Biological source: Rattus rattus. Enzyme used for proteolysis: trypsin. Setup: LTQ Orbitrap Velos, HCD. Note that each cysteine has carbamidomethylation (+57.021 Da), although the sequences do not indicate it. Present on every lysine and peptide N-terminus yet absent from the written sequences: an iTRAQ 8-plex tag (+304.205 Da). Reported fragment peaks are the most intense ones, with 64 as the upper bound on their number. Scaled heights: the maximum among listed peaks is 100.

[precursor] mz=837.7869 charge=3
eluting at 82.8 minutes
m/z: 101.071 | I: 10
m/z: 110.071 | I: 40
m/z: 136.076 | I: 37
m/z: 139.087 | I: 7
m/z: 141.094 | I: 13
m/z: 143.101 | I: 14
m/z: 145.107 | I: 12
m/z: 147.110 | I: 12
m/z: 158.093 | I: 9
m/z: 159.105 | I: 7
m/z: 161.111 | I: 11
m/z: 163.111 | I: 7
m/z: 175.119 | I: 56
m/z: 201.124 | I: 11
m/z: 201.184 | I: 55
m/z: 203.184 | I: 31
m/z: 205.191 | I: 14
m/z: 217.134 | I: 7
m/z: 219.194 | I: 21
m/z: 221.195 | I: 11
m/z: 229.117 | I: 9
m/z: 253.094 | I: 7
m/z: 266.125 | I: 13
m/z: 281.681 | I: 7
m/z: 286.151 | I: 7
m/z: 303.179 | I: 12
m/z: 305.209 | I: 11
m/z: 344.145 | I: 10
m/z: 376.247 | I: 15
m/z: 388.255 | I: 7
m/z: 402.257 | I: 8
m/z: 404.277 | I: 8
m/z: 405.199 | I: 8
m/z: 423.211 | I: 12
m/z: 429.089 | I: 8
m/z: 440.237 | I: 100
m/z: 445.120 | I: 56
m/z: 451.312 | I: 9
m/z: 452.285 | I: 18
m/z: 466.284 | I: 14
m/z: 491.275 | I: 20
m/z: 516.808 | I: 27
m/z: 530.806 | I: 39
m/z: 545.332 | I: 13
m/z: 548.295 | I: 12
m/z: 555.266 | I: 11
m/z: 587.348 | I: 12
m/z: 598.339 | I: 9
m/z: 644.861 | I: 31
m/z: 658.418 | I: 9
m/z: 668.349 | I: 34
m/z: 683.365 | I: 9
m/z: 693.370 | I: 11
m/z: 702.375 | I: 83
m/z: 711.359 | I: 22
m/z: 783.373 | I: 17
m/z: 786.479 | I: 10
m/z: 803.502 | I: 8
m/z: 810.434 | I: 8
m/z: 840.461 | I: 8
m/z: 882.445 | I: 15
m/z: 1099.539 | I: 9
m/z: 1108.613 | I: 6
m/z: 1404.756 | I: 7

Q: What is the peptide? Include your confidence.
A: TRLQQELDDLLVDLDHQR
Certainty: 0.99
Also possible: n/a

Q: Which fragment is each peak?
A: 440.237 = y3; 702.375 = b9²⁺; 175.119 = y1; 110.071 = imm(H); 530.806 = b6²⁺; 668.349 = y5; 644.861 = b8²⁺; 783.373 = y6; 882.445 = y7; 466.284 = b5²⁺; 266.125 = internal HQ; 545.332 = b2-NH3; 303.179 = y2; 423.211 = y3-NH3; 587.348 = b7²⁺; 305.209 = cleaved tag; 693.370 = b9-H2O²⁺; 555.266 = y4; 201.124 = internal LD-CO; 344.145 = internal LDD; 786.479 = b4-NH3; 101.071 = imm(Q); 658.418 = b3-NH3; 229.117 = internal LD; 158.093 = y1-NH3; 402.257 = b4²⁺; 803.502 = b4; 253.094 = internal DH; 281.681 = b2²⁺; 286.151 = y2-NH3; 1108.613 = y9

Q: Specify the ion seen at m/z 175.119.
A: Identity of m/z 175.119: y1 - the last residue (R), charge 1+.

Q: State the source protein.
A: Myosin-9 (Myh9, Q62812, Rattus norvegicus), residues 1417 to 1434.

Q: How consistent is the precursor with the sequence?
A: The calculated value is m/z 837.7871, and the resulting error is -0.3 ppm.

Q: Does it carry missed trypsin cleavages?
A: 1 missed, following R2.